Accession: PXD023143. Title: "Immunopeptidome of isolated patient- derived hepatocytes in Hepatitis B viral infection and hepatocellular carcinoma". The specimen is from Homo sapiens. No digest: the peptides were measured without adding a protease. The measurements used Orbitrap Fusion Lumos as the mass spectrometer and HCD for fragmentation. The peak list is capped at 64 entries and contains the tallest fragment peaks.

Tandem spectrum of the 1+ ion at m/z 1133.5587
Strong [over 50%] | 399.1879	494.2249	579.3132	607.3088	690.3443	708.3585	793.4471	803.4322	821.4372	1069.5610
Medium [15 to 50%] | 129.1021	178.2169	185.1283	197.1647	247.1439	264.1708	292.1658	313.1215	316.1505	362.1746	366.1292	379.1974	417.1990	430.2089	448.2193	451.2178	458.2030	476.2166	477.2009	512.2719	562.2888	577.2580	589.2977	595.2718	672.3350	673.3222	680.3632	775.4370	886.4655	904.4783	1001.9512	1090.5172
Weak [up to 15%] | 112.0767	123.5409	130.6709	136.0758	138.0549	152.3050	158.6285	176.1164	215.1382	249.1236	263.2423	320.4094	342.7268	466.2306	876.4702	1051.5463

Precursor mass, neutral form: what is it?
With 1.00728 as the proton mass, (m/z − 1.00728) × 1 = 1132.551 Da.

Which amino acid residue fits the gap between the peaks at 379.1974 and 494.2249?
The separation is 115.0275, consistent with aspartate (D) at residue mass 115.0269.

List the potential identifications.
KYSDITIM[+15.9949]F (99%)

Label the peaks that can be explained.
[(607.3088, "b_5"), (579.3132, "a_5"), (1069.5610, "precursor-CH4SO"), (821.4372, "b_7"), (708.3585, "b_6"), (494.2249, "b_4"), (793.4471, "a_7"), (690.3443, "b_6-H2O"), (803.4322, "b_7-H2O"), (417.1990, "int SDIT"), (313.1215, "y_2"), (680.3632, "a_6"), (904.4783, "b_8-CH4SO"), (366.1292, "int YSD"), (292.1658, "b_2"), (589.2977, "b_5-H2O"), (476.2166, "b_4-H2O"), (264.1708, "a_2"), (379.1974, "b_3"), (362.1746, "int TIM[+15.9949]"), (316.1505, "int SDI"), (477.2009, "b_4-NH3"), (249.1236, "y_2-CH4SO"), (466.2306, "a_4"), (136.0758, "imm Y")]